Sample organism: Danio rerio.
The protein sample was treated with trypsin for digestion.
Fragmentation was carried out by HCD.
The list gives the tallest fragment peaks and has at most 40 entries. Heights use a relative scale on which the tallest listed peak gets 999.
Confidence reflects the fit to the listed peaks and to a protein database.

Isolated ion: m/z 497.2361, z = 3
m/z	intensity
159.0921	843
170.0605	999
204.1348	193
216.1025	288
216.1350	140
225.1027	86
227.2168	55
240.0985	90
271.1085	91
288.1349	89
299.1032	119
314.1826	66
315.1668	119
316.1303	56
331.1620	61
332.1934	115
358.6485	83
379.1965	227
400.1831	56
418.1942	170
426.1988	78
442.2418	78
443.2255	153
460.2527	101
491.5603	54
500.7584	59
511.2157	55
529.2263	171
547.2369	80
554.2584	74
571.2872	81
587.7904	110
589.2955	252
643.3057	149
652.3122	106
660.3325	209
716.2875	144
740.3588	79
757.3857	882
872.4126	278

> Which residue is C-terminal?
Lysine (K).

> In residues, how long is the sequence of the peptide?
Residues: 13.

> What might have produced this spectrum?
WESSKDPAEQQGK (confident, 99%)

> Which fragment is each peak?
* 204.1348 = y_2
* 332.1934 = y_3
* 460.2527 = y_4
* 589.2955 = y_5
* 660.3325 = y_6
* 757.3857 = y_7
* 379.1965 = y_7++
* 872.4126 = y_8
* 500.7584 = y_9++
* 587.7904 = y_11++
* 652.3122 = y_12++
* 316.1303 = b_2
* 314.1826 = y_3-H2O
* 315.1668 = y_3-NH3
* 442.2418 = y_4-H2O
* 443.2255 = y_4-NH3
* 571.2872 = y_5-H2O
* 643.3057 = y_6-NH3
* 740.3588 = y_7-NH3
* 716.2875 = b_6-NH3
* 358.6485 = b_6-NH3++
* 288.1349 = a_2
* 491.5603 = prec-NH3+++
* 216.1350 = int SK
* 331.1620 = int SKD
* 418.1942 = int SSKD
* 426.1988 = int PAEQ
* 554.2584 = int PAEQQ
* 159.0921 = Imm-W